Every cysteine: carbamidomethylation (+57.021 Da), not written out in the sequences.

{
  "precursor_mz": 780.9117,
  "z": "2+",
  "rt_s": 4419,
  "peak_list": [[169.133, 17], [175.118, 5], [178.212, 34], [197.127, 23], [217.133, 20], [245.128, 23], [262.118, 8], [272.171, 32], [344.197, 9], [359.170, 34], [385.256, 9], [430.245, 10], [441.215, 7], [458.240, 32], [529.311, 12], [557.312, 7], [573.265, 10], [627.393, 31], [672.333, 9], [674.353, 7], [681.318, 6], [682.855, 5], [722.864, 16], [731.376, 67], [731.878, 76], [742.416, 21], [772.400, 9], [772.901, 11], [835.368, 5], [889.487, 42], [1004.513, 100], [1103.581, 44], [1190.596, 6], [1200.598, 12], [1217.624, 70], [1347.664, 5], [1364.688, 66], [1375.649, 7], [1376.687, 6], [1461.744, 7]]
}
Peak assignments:
1004.513 → y7
731.878 → y11^2 isotope
1217.624 → y9
731.376 → y11^2
1364.688 → y10
1103.581 → y8
889.487 → y6
359.170 → internal PFN
458.240 → b4
272.171 → y2
627.393 → y4
197.127 → b2
245.128 → internal PF
742.416 → y5
217.133 → internal PF-CO
169.133 → a2
722.864 → y11-NH3^2
1200.598 → y9-NH3
529.311 → a5
772.901 → prec-NH3^2 isotope
430.245 → a4
573.265 → internal PFNVD
772.400 → prec-NH3^2
672.333 → b6
385.256 → y3
344.197 → b3
262.118 → internal FN
557.312 → b5
441.215 → b4-NH3
1461.744 → y11
175.118 → y1
682.855 → y10^2
1347.664 → y10-NH3
Suggested sequence: VPFNVDFDK[GG]LPR, 0.99
Molecular formula: C72H109N19O20 | Monoisotopic mass: 1559.8096 Da | Precursor error: -0.5 ppm | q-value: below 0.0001 | Protein's organism: Homo sapiens | Residues the ladder does not order: none

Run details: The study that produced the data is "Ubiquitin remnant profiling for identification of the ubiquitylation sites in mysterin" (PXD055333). This one is from Homo sapiens. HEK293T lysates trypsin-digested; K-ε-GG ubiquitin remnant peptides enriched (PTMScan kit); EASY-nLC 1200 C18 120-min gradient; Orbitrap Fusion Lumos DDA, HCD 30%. The sample: strain: HEK293T; material: cells; genotype: mysterin wild type overexpression; extract: K-ε-GG ubiquitin remnant peptide enrichment. Proteolysis: trypsin. Spectra were acquired by HCD fragmentation; the instrument was Orbitrap Fusion Lumos.